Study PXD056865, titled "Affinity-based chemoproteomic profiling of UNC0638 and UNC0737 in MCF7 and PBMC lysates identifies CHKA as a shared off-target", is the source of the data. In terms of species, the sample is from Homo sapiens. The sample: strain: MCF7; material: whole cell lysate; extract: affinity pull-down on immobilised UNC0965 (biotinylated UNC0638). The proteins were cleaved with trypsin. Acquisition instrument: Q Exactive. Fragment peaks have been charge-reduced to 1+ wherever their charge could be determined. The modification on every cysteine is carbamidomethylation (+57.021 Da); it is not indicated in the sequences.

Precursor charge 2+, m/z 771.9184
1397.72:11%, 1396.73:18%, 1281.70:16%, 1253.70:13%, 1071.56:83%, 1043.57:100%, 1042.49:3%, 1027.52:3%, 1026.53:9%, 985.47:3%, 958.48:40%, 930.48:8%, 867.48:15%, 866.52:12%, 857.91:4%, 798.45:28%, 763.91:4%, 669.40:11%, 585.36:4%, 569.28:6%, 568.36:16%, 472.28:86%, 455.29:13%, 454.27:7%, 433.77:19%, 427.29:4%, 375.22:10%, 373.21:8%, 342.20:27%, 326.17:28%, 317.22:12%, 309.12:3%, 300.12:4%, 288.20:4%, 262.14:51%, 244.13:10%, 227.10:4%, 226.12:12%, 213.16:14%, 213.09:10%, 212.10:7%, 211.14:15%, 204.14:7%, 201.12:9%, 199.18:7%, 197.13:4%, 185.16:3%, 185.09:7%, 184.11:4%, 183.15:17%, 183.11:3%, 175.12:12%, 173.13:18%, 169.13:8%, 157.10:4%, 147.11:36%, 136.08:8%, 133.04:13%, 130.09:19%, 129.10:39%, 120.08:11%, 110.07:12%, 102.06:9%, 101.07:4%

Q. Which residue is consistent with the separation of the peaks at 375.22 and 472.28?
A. Subtraction gives 97.06, which matches the residue mass of proline (P) (97.05).

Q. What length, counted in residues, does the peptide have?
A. 13 residues.

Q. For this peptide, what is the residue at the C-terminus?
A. The residue is lysine (K).

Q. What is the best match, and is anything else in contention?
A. RLNLATECLPLDK
Match probability: 99%

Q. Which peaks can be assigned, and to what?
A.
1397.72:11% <none>, 1396.73:18% <b12>, 1281.70:16% <b11>, 1253.70:13% <a11>, 1071.56:83% <b9>, 1043.57:100% <a9>, 1042.49:3% <none>, 1027.52:3% <none>, 1026.53:9% <none>, 985.47:3% <none>, 958.48:40% <b8>, 930.48:8% <none>, 867.48:15% <none>, 866.52:12% <none>, 857.91:4% <none>, 798.45:28% <b7>, 763.91:4% <none>, 669.40:11% <b6>, 585.36:4% <y5>, 569.28:6% <none>, 568.36:16% <b5>, 472.28:86% <y4>, 455.29:13% <none>, 454.27:7% <y4-H2O>, 433.77:19% <none>, 427.29:4% <none>, 375.22:10% <y3>, 373.21:8% <none>, 342.20:27% <none>, 326.17:28% <int(PLD)>, 317.22:12% <none>, 309.12:3% <none>, 300.12:4% <none>, 288.20:4% <none>, 262.14:51% <y2>, 244.13:10% <y2-H2O>, 227.10:4% <none>, 226.12:12% <none>, 213.16:14% <none>, 213.09:10% <none>, 212.10:7% <none>, 211.14:15% <int(LP)>, 204.14:7% <none>, 201.12:9% <none>, 199.18:7% <none>, 197.13:4% <none>, 185.16:3% <none>, 185.09:7% <none>, 184.11:4% <none>, 183.15:17% <int(LP-CO)>, 183.11:3% <none>, 175.12:12% <none>, 173.13:18% <none>, 169.13:8% <none>, 157.10:4% <none>, 147.11:36% <y1>, 136.08:8% <none>, 133.04:13% <C(cam) immonium>, 130.09:19% <y1-NH3>, 129.10:39% <y1-H2O>, 120.08:11% <none>, 110.07:12% <none>, 102.06:9% <E immonium>, 101.07:4% <none>

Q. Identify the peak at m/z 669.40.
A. That peak, m/z 669.40, is b6: the first 6 residues (RLNLAT), charge 1+.

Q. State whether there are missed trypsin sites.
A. 1, located after R1.

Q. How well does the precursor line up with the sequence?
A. Since the calculated m/z is 771.9191, the error works out to -0.9 ppm.

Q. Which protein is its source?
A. tRNA methyltransferase 10 homolog C (TRMT10C, Q7L0Y3), residues 328 to 340.